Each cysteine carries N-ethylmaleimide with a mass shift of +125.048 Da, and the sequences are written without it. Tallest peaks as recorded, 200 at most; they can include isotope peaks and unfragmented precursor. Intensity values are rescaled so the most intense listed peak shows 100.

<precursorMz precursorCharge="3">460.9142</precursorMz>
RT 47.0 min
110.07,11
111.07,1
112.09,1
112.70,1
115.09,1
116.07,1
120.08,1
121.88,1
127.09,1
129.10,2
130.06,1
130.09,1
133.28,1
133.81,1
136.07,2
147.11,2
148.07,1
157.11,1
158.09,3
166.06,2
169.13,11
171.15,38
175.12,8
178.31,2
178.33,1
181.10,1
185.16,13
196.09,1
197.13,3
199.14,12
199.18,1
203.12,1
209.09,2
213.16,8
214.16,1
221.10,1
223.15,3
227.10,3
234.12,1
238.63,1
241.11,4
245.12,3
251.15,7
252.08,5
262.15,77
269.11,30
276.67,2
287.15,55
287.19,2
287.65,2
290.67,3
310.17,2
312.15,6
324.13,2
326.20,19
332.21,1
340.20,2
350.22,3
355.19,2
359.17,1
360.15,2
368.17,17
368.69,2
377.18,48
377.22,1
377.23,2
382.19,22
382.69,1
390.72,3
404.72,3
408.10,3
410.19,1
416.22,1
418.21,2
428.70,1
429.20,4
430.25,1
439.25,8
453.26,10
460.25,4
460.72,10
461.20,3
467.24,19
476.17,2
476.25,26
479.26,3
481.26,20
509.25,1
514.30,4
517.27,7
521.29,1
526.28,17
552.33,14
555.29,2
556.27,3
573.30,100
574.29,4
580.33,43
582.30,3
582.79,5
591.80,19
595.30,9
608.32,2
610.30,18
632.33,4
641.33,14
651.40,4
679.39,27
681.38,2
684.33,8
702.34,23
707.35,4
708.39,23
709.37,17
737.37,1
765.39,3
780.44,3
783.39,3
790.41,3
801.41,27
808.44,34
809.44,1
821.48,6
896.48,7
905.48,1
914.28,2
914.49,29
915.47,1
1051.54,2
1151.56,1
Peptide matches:
  VVMHLVEPVDSR - firm, 99%
Chemical formula: C60H101N17O18S
Mass error: -1.7 ppm
Share of listed intensity explained: 80%
Bonds covered: 11 of 11
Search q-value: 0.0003
Precursor neutral mass: 1379.721 Da
Residues the ladder does not order: none
Peak identities:
| m/z | ion |
|---|---|
| 573.30 | y5 |
| 262.15 | y2 |
| 287.15 | y5^2 |
| 377.18 | y3 |
| 580.33 | b5 |
| 171.15 | a2 |
| 808.44 | b7 |
| 269.11 | int. MH |
| 914.49 | y8 |
| 679.39 | b6 |
| 801.41 | y7 |
| 476.25 | y4 |
| 702.34 | y6 |
| 382.19 | int. MHL |
| 481.26 | int. VMHL |
| 467.24 | b4 |
| 591.80 | y10^2 |
| 526.28 | y9^2 |
| 368.17 | int. VMH |
| 641.33 | y11^2 |
| 552.33 | a5 |
| 185.16 | int. LV-28 |
| 199.14 | b2 |
| 169.13 | int. PV-28 |
| 110.07 | H immonium |
| 439.25 | a4 |
| 684.33 | y6-18 |
| 175.12 | y1 |
| 213.16 | int. LV |
| 251.15 | int. HL |
| 896.48 | y8-18 |
| 517.27 | y9-18^2 |
| 312.15 | int. PVD |
| 582.79 | y10-18^2 |
| 651.40 | a6 |
| 241.11 | int. MH-28 |
| 632.33 | y11-18^2 |
| 227.10 | int. EP |
| 783.39 | y7-18 |
| 197.13 | int. PV |
| 158.09 | y1-17 |
| 780.44 | a7 |
| 290.67 | b5^2 |
| 223.15 | int. HL-28 |
| 404.72 | b7^2 |
| 479.26 | int. HLVE |
| 556.27 | y5-17 |
| 350.22 | int. HLV |
| 245.12 | y2-17 |
| 340.20 | b6^2 |
| 360.15 | y3-17 |
| 209.09 | int. EP-18 |
| 555.29 | y5-18 |
| 287.65 | y5^2 iso1 |
| 905.48 | b8 |
| 809.44 | b7 iso1 |
| 359.17 | y3-18 |
| 238.63 | y4^2 |
| 214.16 | int. LV iso1 |
| 234.12 | b4^2 |
| 157.11 | y1-18 |
| 112.09 | R-17 immonium |
| 111.07 | H immonium iso1 |

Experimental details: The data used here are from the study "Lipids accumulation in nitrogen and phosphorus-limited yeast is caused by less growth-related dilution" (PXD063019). Organisms in this study: Yarrowia lipolytica and Rhodotorula toruloides. Experimental condition: strain: IFO0880; material: cells; method: label-free data-dependent acquisition, Orbitrap Fusion Lumos. Protein cleavage by trypsin. Fragmentation was done with HCD.